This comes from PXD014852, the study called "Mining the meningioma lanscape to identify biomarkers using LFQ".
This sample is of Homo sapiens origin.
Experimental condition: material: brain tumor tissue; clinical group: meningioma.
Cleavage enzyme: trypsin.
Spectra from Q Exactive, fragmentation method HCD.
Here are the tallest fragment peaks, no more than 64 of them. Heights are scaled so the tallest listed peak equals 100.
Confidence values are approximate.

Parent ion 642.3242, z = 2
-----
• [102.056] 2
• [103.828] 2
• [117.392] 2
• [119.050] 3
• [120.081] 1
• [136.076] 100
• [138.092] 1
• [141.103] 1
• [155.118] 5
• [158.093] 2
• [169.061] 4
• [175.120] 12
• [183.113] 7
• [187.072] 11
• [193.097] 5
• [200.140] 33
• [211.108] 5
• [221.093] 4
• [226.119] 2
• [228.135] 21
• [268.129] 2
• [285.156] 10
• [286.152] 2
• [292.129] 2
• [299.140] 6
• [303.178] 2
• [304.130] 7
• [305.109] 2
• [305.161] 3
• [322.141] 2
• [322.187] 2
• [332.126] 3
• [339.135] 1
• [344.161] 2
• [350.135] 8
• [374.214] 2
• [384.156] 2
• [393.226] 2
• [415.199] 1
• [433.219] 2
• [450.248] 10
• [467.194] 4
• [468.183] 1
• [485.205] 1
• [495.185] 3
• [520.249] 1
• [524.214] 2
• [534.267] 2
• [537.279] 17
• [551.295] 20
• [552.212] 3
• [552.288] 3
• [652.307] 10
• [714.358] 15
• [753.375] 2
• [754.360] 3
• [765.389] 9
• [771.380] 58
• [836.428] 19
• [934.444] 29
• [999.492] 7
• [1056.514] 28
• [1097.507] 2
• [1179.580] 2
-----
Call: NLGYALDYAQR
Match probability: 99%
Mods: none | Matched intensity: 56% | Bond coverage: 9 of 10 | Source protein: Collagen alpha-3(VI) chain (COL6A3, P12111) | Location: 915-925 | Species: Homo sapiens | Peptide ends: one end was not made by the enzyme
Matched peaks:
136.076	imm. Y
158.093	y1-17
175.120	y1
193.097	internal GY-28
200.140	a2
211.108	b2-17
221.093	internal GY
228.135	b2
268.129	b3-17
285.156	b3
286.152	y2-17
292.129	internal GYA
303.178	y2
350.135	internal DYA
374.214	y3
520.249	y4-17
537.279	y4
652.307	y5
765.389	y6
836.428	y7
999.492	y8
1056.514	y9